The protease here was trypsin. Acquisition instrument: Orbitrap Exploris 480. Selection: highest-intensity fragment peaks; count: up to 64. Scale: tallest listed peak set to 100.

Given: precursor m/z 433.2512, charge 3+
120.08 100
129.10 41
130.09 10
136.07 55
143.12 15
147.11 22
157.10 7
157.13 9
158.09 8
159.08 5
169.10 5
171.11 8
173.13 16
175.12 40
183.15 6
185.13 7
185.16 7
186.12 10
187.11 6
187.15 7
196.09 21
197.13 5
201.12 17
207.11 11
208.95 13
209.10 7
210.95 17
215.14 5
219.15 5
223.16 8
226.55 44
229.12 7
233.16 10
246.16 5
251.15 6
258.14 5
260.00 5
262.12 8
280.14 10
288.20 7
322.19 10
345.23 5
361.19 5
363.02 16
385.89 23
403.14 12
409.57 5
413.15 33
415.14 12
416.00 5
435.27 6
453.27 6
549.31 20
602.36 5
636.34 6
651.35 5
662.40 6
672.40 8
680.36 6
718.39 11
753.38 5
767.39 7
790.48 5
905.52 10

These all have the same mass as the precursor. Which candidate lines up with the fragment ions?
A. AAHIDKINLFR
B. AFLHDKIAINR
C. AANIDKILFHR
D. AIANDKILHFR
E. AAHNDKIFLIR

A, which is AAHIDKINLFR.

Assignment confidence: 99%
Peaks accounted for: 120.08 -> immonium F | 158.09 -> y1-NH3 | 175.12 -> y1 | 280.14 -> b3 | 322.19 -> y2 | 385.89 -> y9+++ | 435.27 -> y3 | 453.27 -> y7++ | 549.31 -> y4 | 636.34 -> b6 | 662.40 -> y5 | 905.52 -> y7